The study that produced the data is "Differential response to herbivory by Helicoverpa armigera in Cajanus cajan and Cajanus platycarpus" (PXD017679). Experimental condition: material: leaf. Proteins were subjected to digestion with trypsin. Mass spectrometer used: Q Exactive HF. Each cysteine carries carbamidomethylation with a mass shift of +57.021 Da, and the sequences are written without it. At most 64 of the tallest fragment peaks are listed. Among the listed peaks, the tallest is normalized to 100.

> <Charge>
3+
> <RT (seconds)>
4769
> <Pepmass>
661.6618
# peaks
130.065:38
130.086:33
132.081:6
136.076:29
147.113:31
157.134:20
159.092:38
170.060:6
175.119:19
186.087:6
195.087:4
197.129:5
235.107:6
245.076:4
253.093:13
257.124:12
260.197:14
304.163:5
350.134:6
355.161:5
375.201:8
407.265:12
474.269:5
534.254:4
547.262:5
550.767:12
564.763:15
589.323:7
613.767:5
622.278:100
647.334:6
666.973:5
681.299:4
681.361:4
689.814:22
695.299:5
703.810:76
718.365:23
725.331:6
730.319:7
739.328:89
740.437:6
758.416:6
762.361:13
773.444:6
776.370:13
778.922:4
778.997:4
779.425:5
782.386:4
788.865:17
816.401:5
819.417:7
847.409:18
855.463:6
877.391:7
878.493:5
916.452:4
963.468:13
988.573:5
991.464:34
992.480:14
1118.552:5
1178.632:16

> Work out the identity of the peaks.
147.113 → y1 +K
260.197 → y2 +L
407.265 → y3 +F
740.437 → y6 +YAV
855.463 → y7 +D
589.323 → b4
718.365 → b5 +E
847.409 → b6 +E
991.464 → b8 +SG
564.763 → b9 2+ +H
622.278 → b10 2+ +D
703.810 → b11 2+ +Y
739.328 → b12 2+ +A
788.865 → b13 2+ +V
130.086 → y1-NH3
1118.552 → y10-H2O
613.767 → b10-NH3 2+
695.299 → b11-NH3 2+
730.319 → b12-H2O 2+
819.417 → a6
963.468 → a8
195.087 → internal-GH
235.107 → internal-YA
253.093 → internal-HD
350.134 → internal-DYA
136.076 → Y immonium
159.092 → W immonium

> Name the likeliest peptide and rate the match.
RVFWEESGHDYAVFLK
Match probability: 0.99
Alternative assignments: n/a

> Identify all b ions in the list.
b4, b5, b6, b8, b9, b10, b11, b12 and b13.